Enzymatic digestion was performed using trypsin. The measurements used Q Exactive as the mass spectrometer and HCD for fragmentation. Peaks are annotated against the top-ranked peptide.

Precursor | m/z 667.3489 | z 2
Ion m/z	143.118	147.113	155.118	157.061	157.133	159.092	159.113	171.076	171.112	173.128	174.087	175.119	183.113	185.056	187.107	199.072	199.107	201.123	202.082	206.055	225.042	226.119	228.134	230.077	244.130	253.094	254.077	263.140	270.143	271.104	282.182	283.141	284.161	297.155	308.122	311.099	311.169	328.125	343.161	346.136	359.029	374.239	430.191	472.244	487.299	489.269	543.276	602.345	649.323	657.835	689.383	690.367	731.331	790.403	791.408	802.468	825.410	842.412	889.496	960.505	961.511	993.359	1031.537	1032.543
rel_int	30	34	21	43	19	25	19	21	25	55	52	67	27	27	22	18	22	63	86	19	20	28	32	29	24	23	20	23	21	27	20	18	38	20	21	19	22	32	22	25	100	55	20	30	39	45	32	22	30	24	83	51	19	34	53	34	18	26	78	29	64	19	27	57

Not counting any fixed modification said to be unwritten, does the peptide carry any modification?
The answer is no.

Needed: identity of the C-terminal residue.
That is lysine (K).

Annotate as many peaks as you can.
147.113 [y1 +K] | 374.239 [y3 +NL] | 489.269 [y4 +D] | 602.345 [y5 +I] | 689.383 [y6 +S] | 802.468 [y7 +L] | 889.496 [y8 +S] | 202.082 [b2 +NS] | 346.136 [b4 +SG] | 472.244 [y4-NH3] | 185.056 [b2-NH3] | 271.104 [b3-H2O] | 328.125 [b4-H2O] | 174.087 [a2] | 226.119 [internal SGV-H2O] | 244.130 [internal SGV] | 343.161 [internal IDN] | 430.191 [internal SIDN]

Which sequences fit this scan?
NSSGVSLSIDNLK (0.99)

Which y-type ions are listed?
y1, y3, y4, y5, y6, y7 and y8.

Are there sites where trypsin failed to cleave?
Count: 0.